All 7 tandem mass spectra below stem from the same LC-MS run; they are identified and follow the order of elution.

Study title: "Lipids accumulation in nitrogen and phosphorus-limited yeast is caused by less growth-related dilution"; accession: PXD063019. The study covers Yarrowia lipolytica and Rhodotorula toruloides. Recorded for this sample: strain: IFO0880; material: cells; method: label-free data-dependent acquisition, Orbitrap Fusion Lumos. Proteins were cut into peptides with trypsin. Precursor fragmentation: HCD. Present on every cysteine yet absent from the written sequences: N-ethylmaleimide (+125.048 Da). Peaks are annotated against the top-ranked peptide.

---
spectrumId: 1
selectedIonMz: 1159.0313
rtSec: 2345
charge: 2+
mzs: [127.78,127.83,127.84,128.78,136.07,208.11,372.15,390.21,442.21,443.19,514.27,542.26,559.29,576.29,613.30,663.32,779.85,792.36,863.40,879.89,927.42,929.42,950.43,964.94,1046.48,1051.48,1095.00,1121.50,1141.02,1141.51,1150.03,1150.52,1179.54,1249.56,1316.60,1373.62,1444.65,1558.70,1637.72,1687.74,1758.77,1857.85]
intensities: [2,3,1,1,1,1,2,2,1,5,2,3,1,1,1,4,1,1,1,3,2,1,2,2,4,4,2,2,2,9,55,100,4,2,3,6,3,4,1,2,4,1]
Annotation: y4 (390.21), y5 (576.29), y6 (663.32), y7 (792.36), y8 (863.40), y9 (950.43), y10 (1051.48), y11 (1179.54), y12 (1316.60), y13 (1373.62), y14 (1444.65), y15 (1558.70), y15(2+) (779.85), y16 (1687.74), y17 (1758.77), y17(2+) (879.89), y18 (1857.85), y18(2+) (929.42), y19(2+) (964.94), y20(2+) (1046.48), y21(2+) (1095.00), b5 (559.29), b2-H2O (208.11), b3-NH3 (372.15), b4-H2O (442.21), b4-NH3 (443.19), b5-NH3 (542.26), b6-NH3 (613.30), b9-NH3 (927.42), b11-NH3 (1121.50), b12-NH3 (1249.56), b16-NH3 (1637.72), p-H2O(2+) (1150.03), p-NH3(2+) (1150.52), immonium Y (136.07)
Possible identities:
* QPYAVAENAGHQTSAESWGTGR (almost certain, 99%)

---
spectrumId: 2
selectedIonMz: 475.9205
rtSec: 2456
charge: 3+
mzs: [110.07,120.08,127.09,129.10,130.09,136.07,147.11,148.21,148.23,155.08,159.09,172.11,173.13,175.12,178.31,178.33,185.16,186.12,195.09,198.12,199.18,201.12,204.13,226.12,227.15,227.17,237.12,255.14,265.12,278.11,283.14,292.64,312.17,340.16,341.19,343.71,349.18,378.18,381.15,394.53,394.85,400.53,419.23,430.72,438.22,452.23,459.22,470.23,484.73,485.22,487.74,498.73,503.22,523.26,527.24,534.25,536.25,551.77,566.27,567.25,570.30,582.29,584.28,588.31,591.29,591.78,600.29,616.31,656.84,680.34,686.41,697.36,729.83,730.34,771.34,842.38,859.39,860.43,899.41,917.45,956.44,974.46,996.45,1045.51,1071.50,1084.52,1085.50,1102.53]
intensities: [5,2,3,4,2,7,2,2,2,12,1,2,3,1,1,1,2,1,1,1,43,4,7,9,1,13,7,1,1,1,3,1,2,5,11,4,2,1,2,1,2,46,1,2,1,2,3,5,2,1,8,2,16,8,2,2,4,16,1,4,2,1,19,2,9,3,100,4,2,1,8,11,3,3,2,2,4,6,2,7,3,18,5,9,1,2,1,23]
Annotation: y1 (147.11), y2 (204.13), y3 (341.19), y4 (470.23), y5 (584.28), y5(2+) (292.64), y6 (697.36), y6(2+) (349.18), y7 (860.43), y7(2+) (430.72), y8 (917.45), y8(2+) (459.22), y9 (974.46), y9(2+) (487.74), y10 (1045.51), y10(2+) (523.26), y11 (1102.53), y11(2+) (551.77), y12(2+) (600.29), y12(3+) (400.53), y13(2+) (656.84), y13(3+) (438.22), b2 (227.17), y1-H2O (129.10), y1-NH3 (130.09), y2-H2O (186.12), y4-H2O (452.23), y5-H2O (566.27), y5-NH3 (567.25), y6-NH3 (680.34), y11-H2O (1084.52), y11-NH3 (1085.50), y12-H2O(2+) (591.29), y12-NH3(2+) (591.78), a2 (199.18), PG-CO internal (127.09), PG internal (155.08), HG internal (195.09), PGA internal (226.12), GGY internal (278.11), PGAG internal (283.14), PGAGG internal (340.16), NEH internal (381.15), PGAGGY internal (503.22), immonium H (110.07), immonium Y (136.07)
Possible identities:
* ILPGAGGYLNEHGK (almost certain, 99%)

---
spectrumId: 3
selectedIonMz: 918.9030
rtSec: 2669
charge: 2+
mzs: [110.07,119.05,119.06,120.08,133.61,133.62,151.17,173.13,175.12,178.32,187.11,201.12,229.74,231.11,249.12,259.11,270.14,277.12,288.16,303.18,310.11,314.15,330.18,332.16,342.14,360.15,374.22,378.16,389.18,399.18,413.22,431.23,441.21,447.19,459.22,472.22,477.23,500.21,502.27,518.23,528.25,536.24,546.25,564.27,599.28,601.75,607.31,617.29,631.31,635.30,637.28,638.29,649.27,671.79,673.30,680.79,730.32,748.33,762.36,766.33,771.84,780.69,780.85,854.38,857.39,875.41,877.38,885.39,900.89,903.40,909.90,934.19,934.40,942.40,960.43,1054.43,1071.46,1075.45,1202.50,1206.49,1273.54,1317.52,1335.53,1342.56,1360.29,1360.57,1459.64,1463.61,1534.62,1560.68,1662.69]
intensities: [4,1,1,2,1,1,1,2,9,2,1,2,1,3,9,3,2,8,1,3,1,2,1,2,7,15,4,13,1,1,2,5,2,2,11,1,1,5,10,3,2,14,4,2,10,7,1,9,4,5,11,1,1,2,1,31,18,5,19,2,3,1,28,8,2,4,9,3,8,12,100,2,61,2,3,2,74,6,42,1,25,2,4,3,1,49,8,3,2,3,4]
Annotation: y1 (175.12), y2 (303.18), y3 (374.22), y4 (502.27), y5 (631.31), y6 (762.36), y7 (877.38), y8 (934.40), y9 (1071.46), y9(2+) (536.24), y10 (1202.50), y10(2+) (601.75), y11 (1273.54), y11(2+) (637.28), y12 (1360.57), y12(2+) (680.79), y13 (1459.64), y13(2+) (730.32), y14 (1560.68), y14(2+) (780.85), y15(2+) (854.38), b2 (277.12), b3 (378.16), b4 (477.23), b5 (564.27), b6 (635.30), b8 (903.40), b9 (960.43), b10 (1075.45), b11 (1206.49), b12 (1335.53), b13 (1463.61), b14 (1534.62), b15 (1662.69), y9-NH3 (1054.43), y12-H2O (1342.56), y12-H2O(2+) (671.79), y14-H2O(2+) (771.84), b2-H2O (259.11), b3-H2O (360.15), b4-H2O (459.22), b5-H2O (546.25), b6-H2O (617.29), b7-H2O (748.33), b8-H2O (885.39), b12-H2O (1317.52), a2 (249.12), a6 (607.31), a8 (875.41), p-H2O(2+) (909.90), TV-CO internal (173.13), VS internal (187.11), TV internal (201.12), TVS-H2O internal (270.14), TVS internal (288.16), HGD internal (310.11), immonium H (110.07), immonium F (120.08)
Possible identities:
* EFTVSAMHGDMEQAQR (almost certain, 99%)

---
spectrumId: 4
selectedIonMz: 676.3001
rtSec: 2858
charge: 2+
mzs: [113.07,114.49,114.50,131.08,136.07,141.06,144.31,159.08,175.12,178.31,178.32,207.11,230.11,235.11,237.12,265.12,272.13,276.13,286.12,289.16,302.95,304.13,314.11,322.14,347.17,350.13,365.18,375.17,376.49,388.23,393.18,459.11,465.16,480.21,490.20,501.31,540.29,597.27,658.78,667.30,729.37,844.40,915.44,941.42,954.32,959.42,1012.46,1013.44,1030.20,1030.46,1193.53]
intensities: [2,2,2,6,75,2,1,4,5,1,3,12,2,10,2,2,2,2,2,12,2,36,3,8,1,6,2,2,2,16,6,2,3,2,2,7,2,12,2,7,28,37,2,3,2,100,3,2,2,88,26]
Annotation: y1 (175.12), y2 (289.16), y3 (388.23), y4 (501.31), y5 (729.37), y6 (844.40), y7 (959.42), y7(2+) (480.21), y8 (1030.46), y9 (1193.53), y9(2+) (597.27), b2 (159.08), b3 (322.14), b4 (393.18), y2-NH3 (272.13), y7-H2O (941.42), y8-H2O (1012.46), y8-NH3 (1013.44), b2-H2O (141.06), b3-H2O (304.13), b4-H2O (375.17), b5-H2O (490.20), a2 (131.08), a4 (365.18), p-H2O(2+) (667.30), YA-CO internal (207.11), YA internal (235.11), TY-CO internal (237.12), TY internal (265.12), YAD internal (350.13), DDC internal (459.11), YADD internal (465.16), immonium Y (136.07)
Possible identities:
* GTYADDCIVNR (highly likely, 85%)
* GTYADDCLVNR (less likely, 10%)

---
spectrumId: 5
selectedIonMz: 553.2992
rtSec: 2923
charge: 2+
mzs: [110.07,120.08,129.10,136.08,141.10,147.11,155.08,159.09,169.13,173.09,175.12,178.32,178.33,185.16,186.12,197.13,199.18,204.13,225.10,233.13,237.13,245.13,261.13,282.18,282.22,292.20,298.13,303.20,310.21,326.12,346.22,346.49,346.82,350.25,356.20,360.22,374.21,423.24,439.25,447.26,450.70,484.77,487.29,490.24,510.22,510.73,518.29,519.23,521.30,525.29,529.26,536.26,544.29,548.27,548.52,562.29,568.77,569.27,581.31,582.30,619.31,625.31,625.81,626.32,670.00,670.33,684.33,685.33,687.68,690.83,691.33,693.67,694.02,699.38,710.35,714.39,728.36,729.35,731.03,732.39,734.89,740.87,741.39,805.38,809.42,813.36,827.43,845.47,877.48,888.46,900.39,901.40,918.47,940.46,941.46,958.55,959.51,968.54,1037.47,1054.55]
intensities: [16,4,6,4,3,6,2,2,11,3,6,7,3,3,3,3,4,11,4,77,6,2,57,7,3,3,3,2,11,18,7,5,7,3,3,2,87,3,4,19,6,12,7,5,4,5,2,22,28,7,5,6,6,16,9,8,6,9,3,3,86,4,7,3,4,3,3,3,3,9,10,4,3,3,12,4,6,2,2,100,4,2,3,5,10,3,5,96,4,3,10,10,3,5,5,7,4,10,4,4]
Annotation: y1 (147.11), y2 (204.13), y3 (303.20), y4 (360.22), y5 (447.26), y6 (562.29), y7 (619.31), y8 (732.39), y9 (845.47), y9(2+) (423.24), b2 (261.13), b3 (374.21), b4 (487.29), y1-H2O (129.10), y2-H2O (186.12), y8-H2O (714.39), b2-CH4SO (197.13), b3-CH4SO (310.21), b3-H2O (356.20), b7-H2O (728.36), a2 (233.13), a3 (346.22), p-CH4SO(2+) (521.30), p-H2O(2+) (544.29)
Possible identities:
* M[+15.9949]LLIGDSGVGK (almost certain, 99%)
Probable second peptide in the scan: EALREEVMLVHSEGHWER (4+), giving y1 (175.12), y3 (490.24), y6 (813.36), b7 (827.43), y7 (900.39)

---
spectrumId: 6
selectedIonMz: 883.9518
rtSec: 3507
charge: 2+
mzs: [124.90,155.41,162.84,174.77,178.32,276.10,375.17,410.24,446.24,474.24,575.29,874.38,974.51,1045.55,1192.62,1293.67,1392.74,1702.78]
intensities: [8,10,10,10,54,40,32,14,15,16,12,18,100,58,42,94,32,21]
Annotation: y9 (974.51), y10 (1045.55), y11 (1192.62), y12 (1293.67), y13 (1392.74), b3 (276.10), b4 (375.17), b5 (474.24), b6 (575.29), a5 (446.24)
Possible identities:
* AGM[+15.9949]VVTFAPSNVTTEVK (highly likely, 90%)

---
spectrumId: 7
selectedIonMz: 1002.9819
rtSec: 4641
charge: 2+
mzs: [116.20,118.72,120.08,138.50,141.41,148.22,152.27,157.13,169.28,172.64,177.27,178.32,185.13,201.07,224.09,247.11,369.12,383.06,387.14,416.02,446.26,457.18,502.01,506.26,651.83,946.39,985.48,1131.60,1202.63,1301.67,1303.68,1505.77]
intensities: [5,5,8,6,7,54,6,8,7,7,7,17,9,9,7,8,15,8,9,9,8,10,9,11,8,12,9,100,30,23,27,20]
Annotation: y4 (446.26), y11 (1131.60), y12 (1202.63), y13 (1303.68), y15 (1505.77), b3 (387.14), b3-H2O (369.12), CID internal (457.18), immonium F (120.08)
Possible identities:
* ASCIDSTAPAEAVFAAEVK (highly likely, 90%)